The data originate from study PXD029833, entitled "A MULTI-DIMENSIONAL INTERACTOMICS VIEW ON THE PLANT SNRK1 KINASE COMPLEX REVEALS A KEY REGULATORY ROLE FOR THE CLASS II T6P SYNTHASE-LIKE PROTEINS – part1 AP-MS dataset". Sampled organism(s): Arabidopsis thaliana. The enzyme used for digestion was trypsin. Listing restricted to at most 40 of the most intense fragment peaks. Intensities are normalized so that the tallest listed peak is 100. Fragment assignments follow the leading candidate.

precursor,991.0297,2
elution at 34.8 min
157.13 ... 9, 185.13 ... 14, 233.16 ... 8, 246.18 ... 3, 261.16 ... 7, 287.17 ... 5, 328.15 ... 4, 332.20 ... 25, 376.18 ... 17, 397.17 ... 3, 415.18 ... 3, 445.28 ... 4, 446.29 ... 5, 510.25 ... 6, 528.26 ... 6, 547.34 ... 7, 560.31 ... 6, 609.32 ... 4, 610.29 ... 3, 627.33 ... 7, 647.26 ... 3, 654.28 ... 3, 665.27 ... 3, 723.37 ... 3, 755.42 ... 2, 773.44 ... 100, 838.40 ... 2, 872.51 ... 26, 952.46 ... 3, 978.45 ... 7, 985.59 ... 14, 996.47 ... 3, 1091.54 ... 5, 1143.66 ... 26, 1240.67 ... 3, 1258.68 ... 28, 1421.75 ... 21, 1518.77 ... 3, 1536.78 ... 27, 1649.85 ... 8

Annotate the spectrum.
246.18 → y2+
446.29 → y4+
547.34 → y5+
773.44 → y7+
872.51 → y8+
985.59 → y9+
1143.66 → y11+
1258.68 → y12+
1421.75 → y13+
1536.78 → y14+
1649.85 → y15+
185.13 → b2+
332.20 → b3+
445.28 → b4+
560.31 → b5+
723.37 → b6+
838.40 → b7+
996.47 → b9+
755.42 → y7-H2O+
1240.67 → y12-H2O+
1518.77 → y14-H2O+
978.45 → b9-H2O+
1091.54 → b10-H2O+
157.13 → a2+
233.16 → int. IF-CO
261.16 → int. IF
328.15 → int. PET
376.18 → int. FLD
415.18 → int. PETS
528.26 → int. PETSI
627.33 → int. PETSIV

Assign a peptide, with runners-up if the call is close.
#1 AIFLDYDGTLVPETSIVK (confidence 99%)

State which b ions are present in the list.
b2, b3, b4, b5, b6, b7 and b9.